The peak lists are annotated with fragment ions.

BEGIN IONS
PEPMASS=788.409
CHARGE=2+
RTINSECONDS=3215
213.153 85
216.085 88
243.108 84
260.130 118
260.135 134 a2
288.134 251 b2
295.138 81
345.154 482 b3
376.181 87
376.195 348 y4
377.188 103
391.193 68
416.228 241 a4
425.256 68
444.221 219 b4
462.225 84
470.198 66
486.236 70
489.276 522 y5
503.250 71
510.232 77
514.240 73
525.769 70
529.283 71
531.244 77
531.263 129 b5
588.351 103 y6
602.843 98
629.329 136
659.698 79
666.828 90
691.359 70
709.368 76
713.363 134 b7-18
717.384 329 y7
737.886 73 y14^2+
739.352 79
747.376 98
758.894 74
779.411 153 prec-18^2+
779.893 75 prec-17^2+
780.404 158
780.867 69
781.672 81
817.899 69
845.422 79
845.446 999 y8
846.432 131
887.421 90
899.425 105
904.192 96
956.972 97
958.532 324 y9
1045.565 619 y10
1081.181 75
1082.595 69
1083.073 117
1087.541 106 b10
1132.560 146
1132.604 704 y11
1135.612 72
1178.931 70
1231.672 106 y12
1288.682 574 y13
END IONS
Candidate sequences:
1. TWGVSSIQEVIGGSR (prob. 99%)
Elemental formula: C68H110N20O23 | Monoisotopic mass: 1574.8053 Da | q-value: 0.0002 | Organism: Candidatus Lokiarchaeum | Stretches of unproven order: G12-R15

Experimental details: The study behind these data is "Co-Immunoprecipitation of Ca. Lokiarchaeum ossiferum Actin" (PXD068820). In terms of species, the sample is from Candidatus Lokiarchaeum ossiferum. Conditions of this sample: material: formaldehyde-crosslinked cell lysate; treatment: anti-Lokiactin antibody pull-down; extract: immunoprecipitation, on-bead digest. Proteins were subjected to digestion with trypsin. Instrument: timsTOF HT.